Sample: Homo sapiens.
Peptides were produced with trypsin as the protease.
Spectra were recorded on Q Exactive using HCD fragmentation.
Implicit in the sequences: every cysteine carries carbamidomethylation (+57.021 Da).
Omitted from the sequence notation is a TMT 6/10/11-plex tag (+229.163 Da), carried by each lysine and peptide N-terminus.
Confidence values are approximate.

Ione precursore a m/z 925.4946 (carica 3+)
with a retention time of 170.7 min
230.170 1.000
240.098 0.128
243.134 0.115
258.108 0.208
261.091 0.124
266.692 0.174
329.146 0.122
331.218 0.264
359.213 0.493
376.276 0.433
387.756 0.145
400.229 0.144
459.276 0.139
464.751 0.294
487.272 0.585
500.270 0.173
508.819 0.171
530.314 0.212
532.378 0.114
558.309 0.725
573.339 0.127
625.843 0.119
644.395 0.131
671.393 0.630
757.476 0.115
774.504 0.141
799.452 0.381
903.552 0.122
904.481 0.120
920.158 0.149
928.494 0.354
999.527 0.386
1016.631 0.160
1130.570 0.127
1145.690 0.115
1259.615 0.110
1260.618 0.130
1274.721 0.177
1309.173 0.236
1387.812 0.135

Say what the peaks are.
376.276 y1, 532.378 y2, 266.692 y2++, 774.504 y4, 387.756 y4++, 903.552 y5, 1016.631 y6, 508.819 y6++, 573.339 y7++, 1274.721 y8, 1387.812 y9, 359.213 b1, 487.272 b2, 558.309 b3, 671.393 b4, 799.452 b5, 928.494 b6, 999.527 b7, 1130.570 b8, 1259.615 b9, 644.395 y3-NH3, 757.476 y4-NH3, 459.276 a2, 530.314 a3, 240.098 int. QE-H2O, 243.134 int. LE, 258.108 int. QE, 261.091 int. ME, 329.146 int. QEA, 230.170 whole tag, 1260.618 b9 13C

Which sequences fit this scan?
EQALQEAMEQLEQ[Deamidated]LELERK
Reliability: 99%
Lower-ranked matches: none found

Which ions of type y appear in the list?
y1, y2, y4, y5, y6, y7, y8 and y9.

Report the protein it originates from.
Switch-associated protein 70 (SWAP70, Q9UH65), residues 493 to 511.